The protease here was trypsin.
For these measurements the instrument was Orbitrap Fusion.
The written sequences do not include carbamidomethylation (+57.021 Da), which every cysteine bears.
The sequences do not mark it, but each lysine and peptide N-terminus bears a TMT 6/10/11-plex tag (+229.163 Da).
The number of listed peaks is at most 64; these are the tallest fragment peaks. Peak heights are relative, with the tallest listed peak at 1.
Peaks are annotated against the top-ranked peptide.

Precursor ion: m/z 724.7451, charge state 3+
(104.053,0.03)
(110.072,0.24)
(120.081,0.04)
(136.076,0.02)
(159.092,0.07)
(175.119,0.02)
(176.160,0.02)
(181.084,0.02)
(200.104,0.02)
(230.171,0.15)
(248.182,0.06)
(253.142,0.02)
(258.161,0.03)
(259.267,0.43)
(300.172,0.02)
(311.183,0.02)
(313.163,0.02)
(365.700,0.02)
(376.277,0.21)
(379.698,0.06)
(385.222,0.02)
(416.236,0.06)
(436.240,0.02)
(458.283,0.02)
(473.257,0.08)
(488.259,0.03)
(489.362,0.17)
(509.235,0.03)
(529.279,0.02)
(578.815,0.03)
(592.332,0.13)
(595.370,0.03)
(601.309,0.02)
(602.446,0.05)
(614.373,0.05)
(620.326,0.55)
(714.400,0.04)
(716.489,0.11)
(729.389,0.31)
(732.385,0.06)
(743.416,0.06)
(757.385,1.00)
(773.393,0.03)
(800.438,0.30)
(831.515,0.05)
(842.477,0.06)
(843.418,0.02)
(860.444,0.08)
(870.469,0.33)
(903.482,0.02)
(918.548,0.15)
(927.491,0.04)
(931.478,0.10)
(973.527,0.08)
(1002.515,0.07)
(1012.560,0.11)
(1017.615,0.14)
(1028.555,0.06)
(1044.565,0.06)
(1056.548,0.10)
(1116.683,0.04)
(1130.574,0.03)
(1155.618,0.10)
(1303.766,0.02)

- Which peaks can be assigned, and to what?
  376.277	y1
489.362	y2
602.446	y3
716.489	y4
831.515	y5
918.548	y6
1017.615	y7
1116.683	y8
416.236	b2
473.257	b3
620.326	b4
757.385	b5
870.469	b6
1056.548	b7
1155.618	b8
592.332	a4
729.389	a5
842.477	a6
1028.555	a7
300.172	int LW
385.222	int WVV
110.072	imm. H
120.081	imm. F
159.092	imm. W
230.171	tag ion

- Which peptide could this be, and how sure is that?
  {"AN(+0.98)GFHLWVVSDNLLK": "98%"}